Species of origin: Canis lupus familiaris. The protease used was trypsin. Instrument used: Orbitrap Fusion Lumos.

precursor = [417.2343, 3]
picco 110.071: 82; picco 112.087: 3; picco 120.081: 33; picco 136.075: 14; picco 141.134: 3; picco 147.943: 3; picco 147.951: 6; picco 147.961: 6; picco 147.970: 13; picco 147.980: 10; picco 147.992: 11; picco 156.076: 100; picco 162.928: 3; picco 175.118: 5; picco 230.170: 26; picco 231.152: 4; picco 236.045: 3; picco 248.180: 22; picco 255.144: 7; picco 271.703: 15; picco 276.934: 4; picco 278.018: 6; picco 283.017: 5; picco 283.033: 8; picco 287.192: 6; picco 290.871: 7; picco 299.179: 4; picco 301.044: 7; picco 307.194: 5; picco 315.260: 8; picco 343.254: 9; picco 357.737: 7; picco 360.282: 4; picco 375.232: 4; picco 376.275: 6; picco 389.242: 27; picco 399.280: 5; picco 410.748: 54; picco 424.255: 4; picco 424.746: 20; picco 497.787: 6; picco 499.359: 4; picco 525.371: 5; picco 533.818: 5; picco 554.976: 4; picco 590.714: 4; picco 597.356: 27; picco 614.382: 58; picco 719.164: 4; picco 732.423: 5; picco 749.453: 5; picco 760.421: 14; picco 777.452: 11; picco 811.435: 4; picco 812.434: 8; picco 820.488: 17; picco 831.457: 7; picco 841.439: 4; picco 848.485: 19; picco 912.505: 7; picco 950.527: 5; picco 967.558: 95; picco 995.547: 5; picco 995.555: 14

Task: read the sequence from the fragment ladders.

The precursor at m/z 417.2343 with charge 3+ has a neutral mass of 1248.681 Da.

b series | from N-terminus | start H+ (1.007):
b1 343.254: +342.247 = L/I with the terminal +229.16
b2 499.359: +156.105 = R
b3 614.382: +115.023 = D
b4 777.452: +163.070 = Y
b5 848.485: +71.033 = A
b6 995.555: +147.070 = F
Step from the final b ion to the whole peptide (MH+ - H2O): 236.12 = a gap that fits H + V (order open)

Partial sequence: [TMT6plex]-LRDYAF<236.12>. Mass does not tell L from I, so L stands for either.

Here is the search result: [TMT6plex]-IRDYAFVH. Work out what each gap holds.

236.12: VH, 236.127 by calculation
The peptide's calculated mass is 1248.682 Da.

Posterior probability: 0.98
Interpreted peaks:
y1 156.076
y2 255.144
b1 343.254
b2 499.359
b3 614.382
b4 777.452
b5 848.485
b5++ 424.746
b6 995.555
b3-NH3 597.356
b3-NH3++ 299.179
b4-NH3 760.421
b5-NH3 831.457
a1 315.260
a4 749.453
a5 820.488
a6 967.558
immonium H 110.071
immonium R-NH3 112.087
immonium F 120.081
immonium Y 136.075
whole tag 230.170